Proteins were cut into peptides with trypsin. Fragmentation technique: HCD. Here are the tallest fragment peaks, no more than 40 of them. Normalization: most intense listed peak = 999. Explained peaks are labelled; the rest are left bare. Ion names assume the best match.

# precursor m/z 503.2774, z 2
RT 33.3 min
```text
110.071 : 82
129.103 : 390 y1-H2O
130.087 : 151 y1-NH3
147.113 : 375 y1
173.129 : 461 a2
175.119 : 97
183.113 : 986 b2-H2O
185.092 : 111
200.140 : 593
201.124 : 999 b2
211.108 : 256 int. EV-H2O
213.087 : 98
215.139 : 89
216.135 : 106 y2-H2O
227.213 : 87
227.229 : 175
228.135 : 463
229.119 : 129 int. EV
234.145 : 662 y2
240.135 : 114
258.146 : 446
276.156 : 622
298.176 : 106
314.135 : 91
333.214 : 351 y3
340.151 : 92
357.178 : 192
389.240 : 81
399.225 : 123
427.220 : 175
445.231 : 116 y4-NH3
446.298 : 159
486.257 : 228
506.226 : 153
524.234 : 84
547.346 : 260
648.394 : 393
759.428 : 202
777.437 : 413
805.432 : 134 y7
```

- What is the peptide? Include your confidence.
  1. TVLETEVSK	near certain

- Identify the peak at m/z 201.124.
  The peak at m/z 201.124 is the ion b2, which here means the first 2 residues (TV), charge 1+.

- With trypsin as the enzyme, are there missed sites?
  No, none.